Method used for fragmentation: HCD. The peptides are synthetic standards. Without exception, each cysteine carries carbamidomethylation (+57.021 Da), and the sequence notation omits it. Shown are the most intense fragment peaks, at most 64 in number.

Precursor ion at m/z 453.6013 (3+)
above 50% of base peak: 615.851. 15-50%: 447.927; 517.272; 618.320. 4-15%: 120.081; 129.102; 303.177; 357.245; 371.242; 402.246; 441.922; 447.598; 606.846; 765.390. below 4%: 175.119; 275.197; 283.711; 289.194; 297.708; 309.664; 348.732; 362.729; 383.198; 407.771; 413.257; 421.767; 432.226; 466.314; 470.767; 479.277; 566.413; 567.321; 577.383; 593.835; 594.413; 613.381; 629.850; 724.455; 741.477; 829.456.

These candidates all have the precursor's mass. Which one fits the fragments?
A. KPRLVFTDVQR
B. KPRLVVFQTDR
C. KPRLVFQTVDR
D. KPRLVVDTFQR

Which one? A, KPRLVFTDVQR.

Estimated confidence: 99%
Interpreted peaks:
175.119	y1
303.177	y2
402.246	y3
517.272	y4
618.320	y5
309.664	y5^2
765.390	y6
383.198	y6^2
567.321	y9^2
615.851	y10^2
594.413	b5
297.708	b5^2
741.477	b6
371.242	b6^2
421.767	b7^2
479.277	b8^2
606.846	y10-18^2
577.383	b5-17
289.194	b5-17^2
724.455	b6-17
362.729	b6-17^2
413.257	b7-17^2
470.767	b8-17^2
566.413	a5
447.598	precursor-18^3
447.927	precursor-17^3
466.314	int(PRLV)
613.381	int(PRLVF)
120.081	immonium F